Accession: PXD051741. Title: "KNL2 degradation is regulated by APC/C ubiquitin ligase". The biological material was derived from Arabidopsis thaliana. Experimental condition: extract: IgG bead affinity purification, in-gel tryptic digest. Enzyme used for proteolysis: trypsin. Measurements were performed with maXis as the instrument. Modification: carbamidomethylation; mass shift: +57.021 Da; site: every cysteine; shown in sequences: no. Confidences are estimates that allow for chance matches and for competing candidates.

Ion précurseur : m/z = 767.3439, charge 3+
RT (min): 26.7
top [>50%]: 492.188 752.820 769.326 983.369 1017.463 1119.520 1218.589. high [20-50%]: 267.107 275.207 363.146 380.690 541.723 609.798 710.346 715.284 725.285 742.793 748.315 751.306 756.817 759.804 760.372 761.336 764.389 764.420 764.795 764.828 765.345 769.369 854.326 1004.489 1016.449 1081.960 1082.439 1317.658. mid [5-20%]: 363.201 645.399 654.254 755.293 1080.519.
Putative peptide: HEGTGDGAEEVVDEDDEQLKK
Confidence: confident
Could also be: -
Molecular formula: C93H146N26O42 | Backbone bonds with an ion: 10 of 20 | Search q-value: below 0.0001 | Precursor neutral mass: 2299.010 Da | Order not shown by the fragments: H1-E2, G3-G7, E14-D16, E17-L19
Annotated peaks: y2 275.207 | y5 645.399 | y8 1004.489 | y9 1119.520 | y10 1218.589 | y10^2 609.798 | y11 1317.658 | y19^2 1017.463 | b2 267.107 | b7 654.254 | b8 725.285 | b8^2 363.146 | b9 854.326 | b10 983.369 | b10^2 492.188 | b11 1082.439 | b11^2 541.723 | p-18^3 761.336